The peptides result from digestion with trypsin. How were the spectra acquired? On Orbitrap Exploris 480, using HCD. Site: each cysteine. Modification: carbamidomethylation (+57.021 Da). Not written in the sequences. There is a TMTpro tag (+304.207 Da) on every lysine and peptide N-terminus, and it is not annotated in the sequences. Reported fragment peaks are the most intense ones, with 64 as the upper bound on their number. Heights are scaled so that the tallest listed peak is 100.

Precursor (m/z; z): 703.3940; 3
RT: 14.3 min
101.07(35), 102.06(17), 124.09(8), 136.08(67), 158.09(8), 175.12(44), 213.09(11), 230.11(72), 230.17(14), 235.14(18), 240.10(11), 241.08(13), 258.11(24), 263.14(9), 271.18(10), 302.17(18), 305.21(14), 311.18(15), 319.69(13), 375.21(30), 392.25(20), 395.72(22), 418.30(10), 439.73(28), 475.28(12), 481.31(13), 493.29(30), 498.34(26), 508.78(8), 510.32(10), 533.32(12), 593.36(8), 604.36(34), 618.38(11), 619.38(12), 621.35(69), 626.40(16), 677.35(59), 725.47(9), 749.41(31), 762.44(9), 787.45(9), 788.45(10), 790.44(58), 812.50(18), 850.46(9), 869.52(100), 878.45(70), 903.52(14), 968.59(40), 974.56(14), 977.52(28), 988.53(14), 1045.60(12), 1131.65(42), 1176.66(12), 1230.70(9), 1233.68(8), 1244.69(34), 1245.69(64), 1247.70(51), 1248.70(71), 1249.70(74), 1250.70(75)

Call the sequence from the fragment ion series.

Given a precursor m/z of 703.3940 and a charge of 3+, the neutral mass equals 2107.160 Da.

y series, read from the C-terminus, starting from water plus a proton (19.018):
y1 175.12: +156.10 = R
y? 498.34: +323.22 = an unassigned stretch
y? 626.40: +128.06 = Q
y? 725.47: +99.07 = V
y? 812.50: +87.03 = S
y? 869.52: +57.02 = G
y? 968.59: +99.07 = V
y? 1131.65: +163.06 = Y
The whole peptide (MH+) lies 976.52 above the last y ion, matching an unassigned stretch

b ladder from the N-terminus, baseline proton = 1.007:
b1 392.25: +391.24 = S with the terminal +304.21
b2 493.29: +101.04 = T
b3 621.35: +128.06 = Q
b4 749.41: +128.06 = Q
b5 878.45: +129.04 = E
b6 977.52: +99.07 = V

These steps get as far as STQQEVYVGSVQ<323.22>R, leaving the gaps open.

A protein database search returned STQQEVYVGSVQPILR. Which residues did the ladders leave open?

PIL accounts for the 323.22 gap (calc. 323.221).
Peptide mass: 2107.160 Da (calculated).

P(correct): 0.99
Peak labels: {"869.52": "y8", "878.45": "b5", "621.35": "b3", "136.08": "immonium Y", "175.12": "y1", "1131.65": "y10", "968.59": "y9", "101.07": "immonium Q", "749.41": "b4", "493.29": "b2", "977.52": "b6", "498.34": "y4", "392.25": "b1", "812.50": "y7", "102.06": "immonium E", "626.40": "y5", "305.21": "intact tag", "481.31": "y4-NH3", "475.28": "b2-H2O", "271.18": "y2-NH3", "725.47": "y6", "850.46": "y15-NH3^2+", "158.09": "y1-NH3", "593.36": "a3"}